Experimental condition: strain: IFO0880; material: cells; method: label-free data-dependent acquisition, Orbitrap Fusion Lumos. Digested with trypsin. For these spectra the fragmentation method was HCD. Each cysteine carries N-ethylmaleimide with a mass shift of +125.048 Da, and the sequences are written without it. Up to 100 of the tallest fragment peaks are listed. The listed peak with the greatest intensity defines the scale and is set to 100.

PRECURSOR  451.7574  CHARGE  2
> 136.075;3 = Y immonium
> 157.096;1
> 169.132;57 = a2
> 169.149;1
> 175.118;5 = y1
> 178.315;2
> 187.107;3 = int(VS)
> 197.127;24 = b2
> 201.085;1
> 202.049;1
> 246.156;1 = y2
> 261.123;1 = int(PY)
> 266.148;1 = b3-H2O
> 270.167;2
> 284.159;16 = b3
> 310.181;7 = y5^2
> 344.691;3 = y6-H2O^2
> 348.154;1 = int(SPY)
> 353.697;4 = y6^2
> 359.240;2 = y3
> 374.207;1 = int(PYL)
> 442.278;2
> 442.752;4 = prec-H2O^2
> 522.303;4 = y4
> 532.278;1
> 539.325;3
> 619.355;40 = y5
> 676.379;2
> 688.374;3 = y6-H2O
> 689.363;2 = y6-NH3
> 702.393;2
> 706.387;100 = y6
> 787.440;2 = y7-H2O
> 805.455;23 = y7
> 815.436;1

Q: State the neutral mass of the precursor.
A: 901.500 Da, calculated as (m/z − 1.00728) × 2.

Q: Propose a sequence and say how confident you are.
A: PVSPYLAR (near certain)

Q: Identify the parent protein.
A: RHTO0S08e00342g1_1 (RHTO0S_08e00342g, A0A061B0A1, Rhodotorula toruloides), residues 14 to 21; it is shared, with other genes numbering 2.